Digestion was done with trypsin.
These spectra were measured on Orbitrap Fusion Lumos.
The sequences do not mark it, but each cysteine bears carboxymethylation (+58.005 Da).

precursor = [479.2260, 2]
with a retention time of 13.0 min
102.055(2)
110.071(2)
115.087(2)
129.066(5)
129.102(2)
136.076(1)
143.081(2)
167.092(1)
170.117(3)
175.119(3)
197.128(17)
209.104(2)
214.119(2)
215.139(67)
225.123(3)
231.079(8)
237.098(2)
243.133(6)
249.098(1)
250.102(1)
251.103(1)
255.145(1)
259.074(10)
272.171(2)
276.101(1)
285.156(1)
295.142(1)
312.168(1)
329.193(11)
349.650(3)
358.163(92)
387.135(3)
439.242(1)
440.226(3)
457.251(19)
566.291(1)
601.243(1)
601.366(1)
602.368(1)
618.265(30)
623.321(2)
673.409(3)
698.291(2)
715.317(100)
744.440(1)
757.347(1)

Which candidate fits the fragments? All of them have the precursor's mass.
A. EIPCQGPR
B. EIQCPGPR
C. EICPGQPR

A. Matches (b and y ions) = 8 for A, 6 for B and 6 for C.

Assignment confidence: 99%
Annotated peaks:
175.119  y1
272.171  y2
329.193  y3
457.251  y4
618.265  y5
715.317  y6
358.163  y6++
243.133  b2
255.145  y2-NH3
312.168  y3-NH3
439.242  y4-H2O
440.226  y4-NH3
601.243  y5-NH3
698.291  y6-NH3
349.650  y6-NH3++
225.123  b2-H2O
102.055  a1
215.139  a2
231.079  internal-PC-CO
259.074  internal-PC
387.135  internal-PCQ